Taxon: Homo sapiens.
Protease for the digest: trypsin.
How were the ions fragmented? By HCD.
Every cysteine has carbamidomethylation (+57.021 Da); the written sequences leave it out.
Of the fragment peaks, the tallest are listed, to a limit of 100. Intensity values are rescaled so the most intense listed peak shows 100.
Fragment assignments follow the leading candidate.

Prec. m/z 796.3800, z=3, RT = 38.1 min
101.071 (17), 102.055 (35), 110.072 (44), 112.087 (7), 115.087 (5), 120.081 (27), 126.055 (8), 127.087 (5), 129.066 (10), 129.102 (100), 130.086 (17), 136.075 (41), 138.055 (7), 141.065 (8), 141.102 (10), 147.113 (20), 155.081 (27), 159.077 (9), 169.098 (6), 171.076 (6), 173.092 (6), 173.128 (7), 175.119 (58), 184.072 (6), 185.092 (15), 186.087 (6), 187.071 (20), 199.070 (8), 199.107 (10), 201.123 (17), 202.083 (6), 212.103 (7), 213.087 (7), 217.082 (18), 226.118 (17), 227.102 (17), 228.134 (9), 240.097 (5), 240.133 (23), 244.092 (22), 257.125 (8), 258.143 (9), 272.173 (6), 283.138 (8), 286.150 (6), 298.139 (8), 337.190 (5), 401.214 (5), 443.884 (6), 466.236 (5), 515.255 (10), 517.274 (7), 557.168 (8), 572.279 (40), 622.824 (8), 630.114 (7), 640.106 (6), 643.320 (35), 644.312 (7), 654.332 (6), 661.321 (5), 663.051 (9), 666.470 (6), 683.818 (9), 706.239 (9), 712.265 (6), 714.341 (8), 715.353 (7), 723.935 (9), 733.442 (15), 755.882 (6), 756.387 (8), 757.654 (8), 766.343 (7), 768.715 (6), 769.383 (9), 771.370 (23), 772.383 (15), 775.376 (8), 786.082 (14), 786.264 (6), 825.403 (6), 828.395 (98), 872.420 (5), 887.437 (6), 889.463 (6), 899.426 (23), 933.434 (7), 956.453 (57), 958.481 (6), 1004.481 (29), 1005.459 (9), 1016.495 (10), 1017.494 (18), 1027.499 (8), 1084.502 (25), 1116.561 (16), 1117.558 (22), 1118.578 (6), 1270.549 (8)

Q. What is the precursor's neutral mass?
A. The value is 2386.118 Da, the product of (m/z − 1.00728) and 3.

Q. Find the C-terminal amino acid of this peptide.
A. R = arginine.

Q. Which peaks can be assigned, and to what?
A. 175.119 (y1), 401.214 (y3), 515.255 (y5), 572.279 (y6), 643.320 (y7), 714.341 (y8), 771.370 (y9), 828.395 (y10), 899.426 (y11), 956.453 (y12), 1027.499 (y13), 1084.502 (y14), 201.123 (b2), 466.236 (b5), 933.434 (b10), 1004.481 (b11), 1117.558 (b12), 286.150 (y2-H2O), 683.818 (y17-NH3++), 1016.495 (y25-H2O++), 173.128 (a2), 186.087 (int(GAG)), 212.103 (int(GGP)), 226.118 (int(AGP)), 244.092 (int(GEG)), 257.125 (int(GAGA)), 102.055 (imm. E), 110.072 (imm. H), 112.087 (imm. R-NH3)

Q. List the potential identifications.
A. SLHAGPPSEGALGEGAGAGGAAGGGPER [confident]

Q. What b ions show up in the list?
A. b2, b5, b10, b11 and b12.

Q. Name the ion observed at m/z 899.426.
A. Assignment for m/z 899.426: y11, i.e. the last 11 residues (AGGAAGGGPER), charge 1+.